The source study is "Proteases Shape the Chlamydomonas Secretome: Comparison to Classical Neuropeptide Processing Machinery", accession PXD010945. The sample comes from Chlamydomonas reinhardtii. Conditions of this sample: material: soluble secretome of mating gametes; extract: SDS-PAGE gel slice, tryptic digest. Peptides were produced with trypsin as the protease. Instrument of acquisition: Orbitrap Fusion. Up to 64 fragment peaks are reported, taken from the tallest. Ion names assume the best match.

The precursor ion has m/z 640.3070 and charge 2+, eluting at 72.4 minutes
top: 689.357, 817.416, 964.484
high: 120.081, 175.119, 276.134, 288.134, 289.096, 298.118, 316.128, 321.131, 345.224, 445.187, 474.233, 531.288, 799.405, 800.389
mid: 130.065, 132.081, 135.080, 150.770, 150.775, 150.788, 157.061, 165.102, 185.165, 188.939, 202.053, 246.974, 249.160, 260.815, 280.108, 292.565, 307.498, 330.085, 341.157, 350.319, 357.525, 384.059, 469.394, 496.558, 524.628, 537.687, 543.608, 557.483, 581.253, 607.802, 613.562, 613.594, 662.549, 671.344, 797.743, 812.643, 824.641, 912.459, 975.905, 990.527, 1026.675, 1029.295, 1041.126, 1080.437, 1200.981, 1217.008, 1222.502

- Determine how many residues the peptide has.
  Length: 11 residues.

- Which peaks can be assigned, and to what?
  y(7): 689.357
y(9): 964.484
y(8): 817.416
F immonium: 120.081
a(2): 288.134
b(2)-H2O: 298.118
y(8)-NH3: 800.389
y(3): 345.224
b(2): 316.128
FQ internal: 276.134
y(5): 531.288
y(1): 175.119
y(8)-H2O: 799.405
y(9)-NH3(2+): 474.233
b(3)-H2O: 445.187
y(7)-H2O: 671.344

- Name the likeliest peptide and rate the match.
  EWFQGTADAVR, secure, 99%

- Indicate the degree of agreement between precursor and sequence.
  The calculated value is m/z 640.3069, and the resulting error is +0.1 ppm.